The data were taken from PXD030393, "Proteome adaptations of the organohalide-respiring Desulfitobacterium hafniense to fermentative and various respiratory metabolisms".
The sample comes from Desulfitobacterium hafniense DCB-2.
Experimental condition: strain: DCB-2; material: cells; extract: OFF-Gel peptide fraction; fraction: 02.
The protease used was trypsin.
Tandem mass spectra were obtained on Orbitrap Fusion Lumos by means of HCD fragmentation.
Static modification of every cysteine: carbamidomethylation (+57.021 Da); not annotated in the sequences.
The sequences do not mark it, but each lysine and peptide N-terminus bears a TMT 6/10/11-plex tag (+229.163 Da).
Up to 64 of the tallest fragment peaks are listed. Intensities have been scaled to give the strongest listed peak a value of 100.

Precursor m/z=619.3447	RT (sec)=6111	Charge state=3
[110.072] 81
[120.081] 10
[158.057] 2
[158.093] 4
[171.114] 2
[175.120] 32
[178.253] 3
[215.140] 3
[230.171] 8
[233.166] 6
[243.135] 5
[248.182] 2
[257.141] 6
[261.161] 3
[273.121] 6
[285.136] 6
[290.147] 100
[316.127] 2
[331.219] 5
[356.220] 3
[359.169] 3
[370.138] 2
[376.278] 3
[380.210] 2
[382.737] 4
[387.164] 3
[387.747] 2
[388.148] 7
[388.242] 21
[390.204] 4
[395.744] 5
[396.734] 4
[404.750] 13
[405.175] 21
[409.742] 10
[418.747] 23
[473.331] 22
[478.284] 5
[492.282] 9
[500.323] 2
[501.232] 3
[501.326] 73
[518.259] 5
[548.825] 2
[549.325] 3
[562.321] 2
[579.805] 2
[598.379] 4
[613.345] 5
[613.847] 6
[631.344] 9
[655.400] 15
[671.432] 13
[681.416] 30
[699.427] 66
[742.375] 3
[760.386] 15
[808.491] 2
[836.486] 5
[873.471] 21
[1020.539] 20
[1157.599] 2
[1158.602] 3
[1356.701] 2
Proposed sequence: TGIPTHFIELLN[Deamidated]DR (confidence 99%)
Mods: deamidation on N12
Calculated mass: 1855.0043 Da
Error: +4.3 ppm
Share of listed intensity explained: 91%
Backbone bonds with an ion: 13 of 13
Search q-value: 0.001
From protein: Phosphoribosylaminoimidazole-succinocarboxamide synthase (purC, B8FP01)
Organism: Desulfitobacterium hafniense
Observed mass: 1855.012 Da
Peak labels: 110.072 [imm(H)], 120.081 [imm(F)], 158.093 [y1-NH3+], 171.114 [int(GI)], 175.120 [y1+], 215.140 [int(IE-CO)], 230.171 [whole tag], 233.166 [int(FI-CO)], 243.135 [int(IE)], 257.141 [int(HF-CO)], 261.161 [int(FI)], 273.121 [y2-NH3+], 285.136 [int(HF)], 290.147 [y2+], 331.219 [b1+], 356.220 [int(IEL)], 387.164 [y3-H2O+], 388.148 [y3-NH3+], 388.242 [b2+], 390.204 [int(FIE)], 405.175 [y3+], 409.742 [b6-H2O++], 418.747 [b6++], 473.331 [a3+], 492.282 [b7++], 501.232 [y4-NH3+], 501.326 [b3+], 518.259 [y4+], 548.825 [b8++], 549.325 [b8++ isotope], 598.379 [b4+], 613.345 [b9++], 613.847 [b9++ isotope], 631.344 [y5+], 671.432 [a5+], 681.416 [b5-H2O+], 699.427 [b5+], 742.375 [y6-H2O+], 760.386 [y6+], 808.491 [a6+], 836.486 [b6+], 873.471 [y7+], 1020.539 [y8+], 1157.599 [y9+], 1158.602 [y9+ isotope]